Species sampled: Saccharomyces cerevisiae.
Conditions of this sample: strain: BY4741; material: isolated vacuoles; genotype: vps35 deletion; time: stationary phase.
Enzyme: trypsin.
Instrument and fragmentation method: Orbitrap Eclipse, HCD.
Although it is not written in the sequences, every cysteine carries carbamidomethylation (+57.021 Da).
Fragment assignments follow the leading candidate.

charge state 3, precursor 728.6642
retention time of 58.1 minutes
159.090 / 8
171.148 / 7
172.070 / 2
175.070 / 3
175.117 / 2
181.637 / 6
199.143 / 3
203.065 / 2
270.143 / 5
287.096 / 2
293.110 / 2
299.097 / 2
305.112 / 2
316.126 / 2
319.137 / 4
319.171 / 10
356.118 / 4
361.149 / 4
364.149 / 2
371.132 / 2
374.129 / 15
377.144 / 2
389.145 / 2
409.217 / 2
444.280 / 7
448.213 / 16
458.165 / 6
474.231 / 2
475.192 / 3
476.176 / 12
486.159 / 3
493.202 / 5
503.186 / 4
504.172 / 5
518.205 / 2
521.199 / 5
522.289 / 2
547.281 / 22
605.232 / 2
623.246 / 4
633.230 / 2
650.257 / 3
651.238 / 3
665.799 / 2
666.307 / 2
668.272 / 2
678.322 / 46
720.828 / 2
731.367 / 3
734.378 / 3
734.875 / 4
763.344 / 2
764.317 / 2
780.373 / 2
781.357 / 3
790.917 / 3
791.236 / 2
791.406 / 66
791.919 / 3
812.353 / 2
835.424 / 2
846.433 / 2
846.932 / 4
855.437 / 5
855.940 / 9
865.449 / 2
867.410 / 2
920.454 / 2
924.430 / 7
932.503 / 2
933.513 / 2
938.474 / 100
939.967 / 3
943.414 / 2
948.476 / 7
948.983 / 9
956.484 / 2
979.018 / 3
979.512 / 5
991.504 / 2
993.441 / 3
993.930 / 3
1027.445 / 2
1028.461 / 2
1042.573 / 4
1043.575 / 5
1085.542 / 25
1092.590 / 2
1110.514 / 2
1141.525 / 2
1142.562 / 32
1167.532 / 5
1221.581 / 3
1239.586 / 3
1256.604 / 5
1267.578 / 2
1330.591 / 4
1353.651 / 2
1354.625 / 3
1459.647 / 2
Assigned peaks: 175.12 y(1), 409.22 y(3), 780.37 y(6), 867.41 y(7), 924.43 y(8), 1110.51 y(9), 1167.53 y(10), 1330.59 y(11), 665.80 y(11)(2+), 1459.65 y(12), 199.14 b(2), 763.34 y(6)-17, 171.15 a(2), 159.09 imm W
Peptide: VVTDFYEYGWGSSFHFSR
Est. probability: 90%
Molecular formula: C104H134N24O29
Monoisotopic mass: 2182.9749 Da
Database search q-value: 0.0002
Observed mass: 2182.971 Da
Specificity: one end was not made by the enzyme
Residues the ladder does not order: T3-Y6, S13-H15, F16-S17